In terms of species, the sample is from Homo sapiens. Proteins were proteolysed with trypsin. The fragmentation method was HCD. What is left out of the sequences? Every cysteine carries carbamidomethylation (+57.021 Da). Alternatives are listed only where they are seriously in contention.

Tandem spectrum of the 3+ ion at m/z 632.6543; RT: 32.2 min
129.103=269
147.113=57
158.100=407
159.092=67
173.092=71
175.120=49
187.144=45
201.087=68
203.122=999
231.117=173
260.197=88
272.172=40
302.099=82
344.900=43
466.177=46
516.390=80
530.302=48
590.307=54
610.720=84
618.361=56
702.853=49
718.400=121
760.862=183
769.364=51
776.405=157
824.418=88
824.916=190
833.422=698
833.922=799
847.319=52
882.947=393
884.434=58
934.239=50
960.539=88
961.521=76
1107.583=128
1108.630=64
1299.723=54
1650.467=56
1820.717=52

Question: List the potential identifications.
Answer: {"MVN(+0.98)DAEKFAEEDKKLK": 0.99}

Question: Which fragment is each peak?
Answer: 203.122 [a2], 833.922 [y14(2+)+i], 833.422 [y14(2+)], 882.947 [y15(2+)], 129.103 [y1-H2O], 824.916 [y14-NH3(2+)], 231.117 [b2], 718.400 [y12(2+)], 824.418 [y14-H2O(2+)], 260.197 [y2], 960.539 [y8], 302.099 [internal N(+0.98)DA], 516.390 [y4], 173.092 [internal AE-CO], 201.087 [internal AE], 147.113 [y1], 618.361 [y10(2+)]

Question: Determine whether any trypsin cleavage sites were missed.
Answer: 3, located after K7, K13 and K14.

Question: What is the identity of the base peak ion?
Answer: You are looking at a2 at m/z 203.122, which corresponds to the first 2 residues (MV), charge 1+, minus CO.

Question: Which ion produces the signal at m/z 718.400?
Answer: The annotation at m/z 718.400 is y12(2+), which stands for the last 12 residues (AEKFAEEDKKLK), charge 2+.